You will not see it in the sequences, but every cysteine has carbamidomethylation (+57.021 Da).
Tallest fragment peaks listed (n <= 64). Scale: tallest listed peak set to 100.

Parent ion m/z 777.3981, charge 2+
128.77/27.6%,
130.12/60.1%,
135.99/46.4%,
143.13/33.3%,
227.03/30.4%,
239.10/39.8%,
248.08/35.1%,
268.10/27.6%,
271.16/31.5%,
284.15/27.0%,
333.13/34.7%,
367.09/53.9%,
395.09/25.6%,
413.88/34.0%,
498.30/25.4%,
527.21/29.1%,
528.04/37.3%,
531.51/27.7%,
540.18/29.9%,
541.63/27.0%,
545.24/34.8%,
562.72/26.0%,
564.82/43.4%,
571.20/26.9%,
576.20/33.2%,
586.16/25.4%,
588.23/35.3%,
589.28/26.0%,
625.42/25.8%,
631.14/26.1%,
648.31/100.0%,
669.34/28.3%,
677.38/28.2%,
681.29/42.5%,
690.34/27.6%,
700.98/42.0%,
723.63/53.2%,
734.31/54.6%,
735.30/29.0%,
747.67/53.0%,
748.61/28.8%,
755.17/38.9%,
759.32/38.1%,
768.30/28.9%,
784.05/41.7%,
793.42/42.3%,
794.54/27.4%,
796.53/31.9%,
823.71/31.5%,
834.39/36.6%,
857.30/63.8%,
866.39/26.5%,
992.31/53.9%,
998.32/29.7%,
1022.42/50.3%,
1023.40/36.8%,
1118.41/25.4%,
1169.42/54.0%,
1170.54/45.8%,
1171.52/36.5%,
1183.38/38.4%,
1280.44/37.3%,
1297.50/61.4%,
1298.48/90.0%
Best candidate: KQQFGMVENAFVR
Match confidence: near certain
Chemical formula: C69H108N20O19S | Mass error: -0.2 ppm | Matched intensity: 22% | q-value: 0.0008 | From protein: Stress protein (Tery_5053, Q10UW4) | Position in protein: 128-140 | Organism: Trichodesmium erythraeum | Order not shown by the fragments: K1-Q2, G5-M6, V7-F11
Matched peaks:
* 239.10 = b(2)-18
* 367.09 = b(3)-18
* 571.20 = b(5)-18
* 588.23 = y(5)-18
* 690.34 = b(12)^2
* 768.30 = precursor-18^2
* 834.39 = y(7)
* 1022.42 = y(9)
* 1023.40 = y(9) M+1
* 1169.42 = y(10)
* 1170.54 = y(10) M+1
* 1280.44 = b(11)
* 1297.50 = y(11)

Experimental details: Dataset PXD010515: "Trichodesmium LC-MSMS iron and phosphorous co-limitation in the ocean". The sample derives from Trichodesmium erythraeum IMS101. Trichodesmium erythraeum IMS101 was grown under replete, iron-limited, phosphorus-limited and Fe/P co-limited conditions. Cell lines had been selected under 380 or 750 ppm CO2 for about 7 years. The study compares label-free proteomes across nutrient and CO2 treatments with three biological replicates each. The sample: strain: IMS101. Protease used: trypsin. Instrument | Orbitrap Fusion. Low-resolution MS/MS; allow 0.5 m/z on fragment masses.